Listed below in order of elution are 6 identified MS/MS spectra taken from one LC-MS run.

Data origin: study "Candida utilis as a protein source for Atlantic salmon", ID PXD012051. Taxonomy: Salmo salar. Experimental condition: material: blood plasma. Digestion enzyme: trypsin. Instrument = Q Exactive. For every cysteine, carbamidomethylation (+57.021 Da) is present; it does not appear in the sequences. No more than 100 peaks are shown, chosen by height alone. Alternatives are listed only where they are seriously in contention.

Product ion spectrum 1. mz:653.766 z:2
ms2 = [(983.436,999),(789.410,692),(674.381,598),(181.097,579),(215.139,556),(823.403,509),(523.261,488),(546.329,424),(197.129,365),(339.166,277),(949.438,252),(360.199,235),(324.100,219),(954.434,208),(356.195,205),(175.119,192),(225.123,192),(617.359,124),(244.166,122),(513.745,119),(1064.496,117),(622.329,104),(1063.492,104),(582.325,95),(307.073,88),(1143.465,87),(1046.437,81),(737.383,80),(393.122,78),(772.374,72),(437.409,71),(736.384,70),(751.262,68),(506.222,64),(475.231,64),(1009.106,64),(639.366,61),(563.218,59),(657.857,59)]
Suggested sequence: YCCSNVYGQR 99%
Chemical formula: C53H79N17O18S2 | Protein's organism: Salmo salar
Annotated peaks:
y1	175.119
b2	324.100
y3	360.199
y4	523.261
y5	622.329
y7	823.403
y8	983.436
y9	1143.465

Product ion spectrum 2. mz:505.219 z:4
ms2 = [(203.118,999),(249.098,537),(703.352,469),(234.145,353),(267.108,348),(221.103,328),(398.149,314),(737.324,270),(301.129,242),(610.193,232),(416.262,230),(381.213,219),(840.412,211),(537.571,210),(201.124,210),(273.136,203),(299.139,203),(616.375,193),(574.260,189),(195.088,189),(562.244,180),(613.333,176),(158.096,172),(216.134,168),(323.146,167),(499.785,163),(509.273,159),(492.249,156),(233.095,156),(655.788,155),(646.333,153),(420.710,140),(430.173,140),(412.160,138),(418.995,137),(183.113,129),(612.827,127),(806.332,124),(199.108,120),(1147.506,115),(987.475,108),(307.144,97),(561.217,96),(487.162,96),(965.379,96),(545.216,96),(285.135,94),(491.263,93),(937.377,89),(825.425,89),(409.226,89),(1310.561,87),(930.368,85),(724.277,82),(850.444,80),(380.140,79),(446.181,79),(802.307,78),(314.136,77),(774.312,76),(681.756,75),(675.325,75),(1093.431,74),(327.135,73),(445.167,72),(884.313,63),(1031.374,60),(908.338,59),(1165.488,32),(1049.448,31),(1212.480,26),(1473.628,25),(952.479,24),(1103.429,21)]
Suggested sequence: FMEHYYCFHGHQFSK 99%
Chemical formula: C94H120N24O23S2 | Protein's organism: Salmo salar
Annotated peaks:
y2-H2O	216.134
y2	234.145
int(GHQ)	323.146
int(MEH-H2O)	380.140
y3	381.213
int(MEH)	398.149
int(EHY-H2O)	412.160
y7²⁺	420.710
int(EHY)	430.173
int(CFH)	445.167
int(YYC)	487.162
y4-H2O	491.263
y4-NH3	492.249
y4	509.273
y12³⁺	537.571
b4	545.216
int(MEHY)	561.217
y9²⁺	574.260
y5	646.333
y10²⁺	655.788
y6	703.352
y11²⁺	737.324
y7	840.412
y8	987.475
b7	1031.374
y9	1147.506
y10	1310.561
y11	1473.628

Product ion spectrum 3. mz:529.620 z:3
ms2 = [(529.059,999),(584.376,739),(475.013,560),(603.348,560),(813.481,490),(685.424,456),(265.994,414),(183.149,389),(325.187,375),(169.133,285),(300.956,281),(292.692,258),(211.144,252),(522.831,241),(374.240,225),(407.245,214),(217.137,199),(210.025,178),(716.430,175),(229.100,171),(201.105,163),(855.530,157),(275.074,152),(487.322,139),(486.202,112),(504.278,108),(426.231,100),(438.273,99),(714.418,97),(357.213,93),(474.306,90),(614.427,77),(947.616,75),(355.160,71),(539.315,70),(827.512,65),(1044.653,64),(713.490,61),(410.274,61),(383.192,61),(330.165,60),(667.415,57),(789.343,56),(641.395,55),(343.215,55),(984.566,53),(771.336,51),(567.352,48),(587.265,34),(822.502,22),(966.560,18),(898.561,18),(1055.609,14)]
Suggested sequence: MAATEVEGITPLNLK 99%
Chemical formula: C69H119N17O23S | Protein's organism: Salmo salar
Annotated peaks:
y5²⁺	292.692
int(PLN)	325.187
int(TEV)	330.165
y6²⁺	343.215
y3-NH3	357.213
y3	374.240
int(PLNL)	438.273
b5-H2O	486.202
y4	487.322
y5-NH3	567.352
y5	584.376
y6-H2O	667.415
y6	685.424
b8-H2O	771.336
b8	789.343
y8	855.530
y9-H2O	966.560
y9	984.566

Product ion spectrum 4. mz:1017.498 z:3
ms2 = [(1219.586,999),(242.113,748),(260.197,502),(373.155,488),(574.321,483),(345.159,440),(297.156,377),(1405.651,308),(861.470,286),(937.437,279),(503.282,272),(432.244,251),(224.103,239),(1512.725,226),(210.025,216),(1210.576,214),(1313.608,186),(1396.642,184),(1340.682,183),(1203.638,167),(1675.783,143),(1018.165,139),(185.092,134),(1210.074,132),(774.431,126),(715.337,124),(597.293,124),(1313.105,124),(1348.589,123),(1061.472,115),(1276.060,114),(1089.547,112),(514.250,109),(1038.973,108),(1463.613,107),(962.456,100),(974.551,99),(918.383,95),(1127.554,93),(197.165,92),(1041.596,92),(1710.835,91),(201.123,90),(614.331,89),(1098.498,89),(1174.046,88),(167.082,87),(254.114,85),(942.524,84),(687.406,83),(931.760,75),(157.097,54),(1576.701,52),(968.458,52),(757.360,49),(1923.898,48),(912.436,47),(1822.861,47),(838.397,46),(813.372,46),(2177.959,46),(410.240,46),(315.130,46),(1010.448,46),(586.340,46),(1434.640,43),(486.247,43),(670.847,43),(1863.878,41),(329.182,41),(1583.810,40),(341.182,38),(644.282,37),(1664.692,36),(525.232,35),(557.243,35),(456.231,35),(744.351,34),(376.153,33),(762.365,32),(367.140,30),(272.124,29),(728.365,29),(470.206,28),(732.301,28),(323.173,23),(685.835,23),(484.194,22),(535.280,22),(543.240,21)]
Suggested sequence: KLPSGMPSSLETFYGDHNDISSIAAGDLK 99%
Chemical formula: C133H208N34O46S
Annotated peaks:
int(PSG-H2O)	224.103
int(PSG)	242.113
int(PSS-H2O)	254.114
y2	260.197
int(PSS)	272.124
int(AAGD)	315.130
int(PSGM)	373.155
y4	432.244
int(PSGMP)	470.206
y5-NH3	486.247
y5	503.282
int(PSSLE)	514.250
y6	574.321
a6	586.340
b6	614.331
y13²⁺	670.847
y7	687.406
y14²⁺	728.365
y8	774.431
y16²⁺	838.397
y9	861.470
y18²⁺	962.456
y10	974.551
b19²⁺	1038.973
b22-NH3²⁺	1174.046
y12	1203.638
y23-H2O²⁺	1210.074
y23-NH3²⁺	1210.576
y25²⁺	1313.105
y25²⁺ isotope	1313.608
y13	1340.682
y27-NH3²⁺	1396.642
y15	1512.725
y16	1675.783
b16	1710.835
y17	1822.861
y18	1923.898

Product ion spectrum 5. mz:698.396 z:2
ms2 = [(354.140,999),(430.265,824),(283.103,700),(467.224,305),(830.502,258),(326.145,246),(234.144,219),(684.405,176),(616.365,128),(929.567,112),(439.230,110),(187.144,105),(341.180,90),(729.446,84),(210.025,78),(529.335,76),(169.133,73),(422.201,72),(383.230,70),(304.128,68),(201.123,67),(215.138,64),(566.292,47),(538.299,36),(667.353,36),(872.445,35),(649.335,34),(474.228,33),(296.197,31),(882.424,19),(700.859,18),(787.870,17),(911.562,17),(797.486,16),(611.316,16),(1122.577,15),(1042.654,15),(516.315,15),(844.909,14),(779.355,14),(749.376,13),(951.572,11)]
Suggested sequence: [Gln->pyro-Glu]-QGNALVTLSVPVSK 99%
Chemical formula: C62H106N16O20
Annotated peaks:
int(TL-CO)	187.144
int(VT)	201.123
int(TL)	215.138
y2	234.144
b3	283.103
int(VPV)	296.197
a4	326.145
b4	354.140
int(SVPV)	383.230
y4	430.265
a5	439.230
b5	467.224
y5	529.335
a6	538.299
b6	566.292
y6	616.365
b7-H2O	649.335
y7	729.446
y8	830.502
y9-H2O	911.562
y9	929.567
y10	1042.654

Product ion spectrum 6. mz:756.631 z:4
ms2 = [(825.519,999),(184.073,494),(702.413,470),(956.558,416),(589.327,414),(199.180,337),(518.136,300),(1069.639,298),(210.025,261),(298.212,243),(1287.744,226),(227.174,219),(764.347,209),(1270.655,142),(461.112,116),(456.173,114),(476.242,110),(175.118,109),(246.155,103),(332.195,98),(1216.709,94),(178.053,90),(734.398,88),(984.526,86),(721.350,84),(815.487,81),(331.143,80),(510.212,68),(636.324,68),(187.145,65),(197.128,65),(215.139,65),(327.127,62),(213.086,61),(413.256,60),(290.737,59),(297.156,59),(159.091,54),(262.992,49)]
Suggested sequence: IGLSELFDSANLCGLYPDNELLLTEAR 90%
Chemical formula: C133H211N33O45S | Protein's organism: Salmo salar
Annotated peaks:
y1	175.118
y2	246.155
int(PDN)	327.127
int(LCG)	331.143
int(PDNE)	456.173
y4	476.242
y5	589.327
y6	702.413
y7	815.487
y11	1270.655